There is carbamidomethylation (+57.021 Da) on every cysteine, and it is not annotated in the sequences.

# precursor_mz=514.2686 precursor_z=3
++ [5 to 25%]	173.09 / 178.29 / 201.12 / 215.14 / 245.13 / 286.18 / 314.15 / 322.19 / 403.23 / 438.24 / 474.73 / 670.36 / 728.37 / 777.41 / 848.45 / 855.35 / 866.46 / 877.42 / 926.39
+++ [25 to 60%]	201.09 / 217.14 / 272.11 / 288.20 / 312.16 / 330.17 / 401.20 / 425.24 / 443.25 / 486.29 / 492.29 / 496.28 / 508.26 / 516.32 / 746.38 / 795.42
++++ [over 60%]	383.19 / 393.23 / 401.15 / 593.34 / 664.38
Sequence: MLDTTLAMATVAFR
How sure: 99%
PTMs: none
Chemical formula: C67H113N17O20S2
Theoretical neutral mass: 1539.7789 Da
Explained intensity: 51%
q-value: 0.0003
Fragment assignments:
| m/z | ion |
|---|---|
| 593.34 | y5+ |
| 664.38 | y6+ |
| 393.23 | y3+ |
| 492.29 | y4+ |
| 508.26 | precursor-H2O+++ |
| 746.38 | b7+ |
| 217.14 | a2+ |
| 795.42 | y7+ |
| 330.17 | int LDT |
| 312.16 | int LDT-H2O |
| 215.14 | int TL |
| 173.09 | int AT |
| 848.45 | y8-H2O+ |
| 777.41 | y7-H2O+ |
| 245.13 | b2+ |
| 286.18 | int TLA |
| 201.12 | int TV |
| 877.42 | b8+ |
| 728.37 | b7-H2O+ |
| 866.46 | y8+ |
| 322.19 | y2+ |

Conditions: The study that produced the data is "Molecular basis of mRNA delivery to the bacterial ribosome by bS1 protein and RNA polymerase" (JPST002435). The sample under study is from Escherichia coli. Conditions of this sample: fraction: peptide SEC fraction 10. The digestion used trypsin. The instrument was Orbitrap Fusion Lumos, and the fragmentation method was HCD.